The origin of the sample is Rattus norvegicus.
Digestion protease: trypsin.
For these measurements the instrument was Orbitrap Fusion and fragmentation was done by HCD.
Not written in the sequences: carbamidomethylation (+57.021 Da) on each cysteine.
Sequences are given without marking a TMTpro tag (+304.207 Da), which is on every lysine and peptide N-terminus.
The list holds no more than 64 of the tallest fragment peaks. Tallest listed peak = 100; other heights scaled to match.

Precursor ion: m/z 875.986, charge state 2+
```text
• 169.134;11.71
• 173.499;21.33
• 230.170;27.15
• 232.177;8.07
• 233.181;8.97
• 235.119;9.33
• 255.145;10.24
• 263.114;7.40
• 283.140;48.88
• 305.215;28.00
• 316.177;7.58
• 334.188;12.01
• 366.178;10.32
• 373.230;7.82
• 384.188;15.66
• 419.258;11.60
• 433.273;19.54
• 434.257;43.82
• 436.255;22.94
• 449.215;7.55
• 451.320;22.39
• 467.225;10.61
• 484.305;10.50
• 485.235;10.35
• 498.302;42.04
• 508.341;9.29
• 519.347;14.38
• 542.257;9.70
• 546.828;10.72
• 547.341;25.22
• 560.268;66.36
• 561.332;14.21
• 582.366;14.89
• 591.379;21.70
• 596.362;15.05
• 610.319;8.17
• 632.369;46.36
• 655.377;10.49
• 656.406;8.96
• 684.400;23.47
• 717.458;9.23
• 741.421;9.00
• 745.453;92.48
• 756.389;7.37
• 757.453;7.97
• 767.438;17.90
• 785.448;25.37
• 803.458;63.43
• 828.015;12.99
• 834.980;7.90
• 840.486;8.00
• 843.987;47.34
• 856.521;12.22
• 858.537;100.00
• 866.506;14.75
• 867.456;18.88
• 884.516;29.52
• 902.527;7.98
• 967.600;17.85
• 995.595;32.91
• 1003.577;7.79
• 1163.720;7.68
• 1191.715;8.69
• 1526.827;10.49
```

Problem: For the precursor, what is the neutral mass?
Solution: It comes to 1749.957 Da, via (m/z − 1.00728) × 2.

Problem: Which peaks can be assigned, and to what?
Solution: 451.320 (y1 +K); 508.341 (y2 +G); 655.377 (y3 +M(+15.99)); 867.456 (y5 +PD); 434.257 (b1 +E); 547.341 (b2 +I); 684.400 (b3 +H); 785.448 (b4 +T); 884.516 (b5 +V); 591.379 (y3-64); 803.458 (y5-64); 902.527 (y6-64); 1003.577 (y7-64); 767.438 (b4-18); 866.506 (b5-18); 519.347 (a2); 656.406 (a3); 757.453 (a4); 856.521 (a5); 843.987 (p-64(2+)); 305.215 (intact tag)

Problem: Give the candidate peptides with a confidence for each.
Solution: EIHTVPDM(+15.99)GK
Estimated confidence: high, 99%

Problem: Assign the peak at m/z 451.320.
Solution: Peak at m/z 451.320, assigned y1: the last residue (K), charge 1+.

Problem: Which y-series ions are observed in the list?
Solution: y1, y2, y3 and y5.

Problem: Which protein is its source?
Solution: Serine/threonine-protein phosphatase 2A activator (Ptpa, A0ABK0L0P6), residues 29 to 38.

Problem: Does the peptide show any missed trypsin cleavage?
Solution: No.